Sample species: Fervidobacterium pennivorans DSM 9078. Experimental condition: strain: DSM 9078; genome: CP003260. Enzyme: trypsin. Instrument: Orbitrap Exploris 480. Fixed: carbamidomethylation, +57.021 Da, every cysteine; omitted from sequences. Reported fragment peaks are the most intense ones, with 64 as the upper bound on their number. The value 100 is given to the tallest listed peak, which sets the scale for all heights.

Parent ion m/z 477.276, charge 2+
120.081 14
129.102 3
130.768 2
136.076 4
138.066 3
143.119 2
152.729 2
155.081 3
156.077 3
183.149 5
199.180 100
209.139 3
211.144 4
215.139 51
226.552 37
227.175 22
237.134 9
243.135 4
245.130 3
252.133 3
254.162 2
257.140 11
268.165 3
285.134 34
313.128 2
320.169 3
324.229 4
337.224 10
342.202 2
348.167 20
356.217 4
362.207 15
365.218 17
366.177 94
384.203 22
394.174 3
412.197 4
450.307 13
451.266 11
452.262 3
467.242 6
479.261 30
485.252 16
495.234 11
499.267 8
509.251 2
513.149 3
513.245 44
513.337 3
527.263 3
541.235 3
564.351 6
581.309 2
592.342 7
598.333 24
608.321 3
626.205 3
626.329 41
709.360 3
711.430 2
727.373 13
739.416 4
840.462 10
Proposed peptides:
  ILEVHFPV - very high
Modifications: none; Elemental formula: C47H72N10O11; Share of listed intensity explained: 62%; Cleavages seen: 6 of 7; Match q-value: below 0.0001; Source protein: Glutamate dehydrogenase (Ferpe_1357, H9UD41); Position in protein: 46-53; Organism: Fervidobacterium pennivorans; Specificity: one end was not made by the enzyme; Residues the ladder does not order: P7-V8
Interpreted peaks: 120.081 is Imm-F, 199.180 is a2, 215.139 is y2, 227.175 is b2, 342.202 is int(LEV), 348.167 is int(EVH-H2O), 356.217 is b3, 362.207 is y3, 366.177 is int(EVH), 384.203 is int(VHF), 479.261 is int(LEVH), 499.267 is y4, 513.245 is int(EVHF), 564.351 is a5, 592.342 is b5, 598.333 is y5, 709.360 is y6-H2O, 727.373 is y6, 739.416 is b6, 840.462 is y7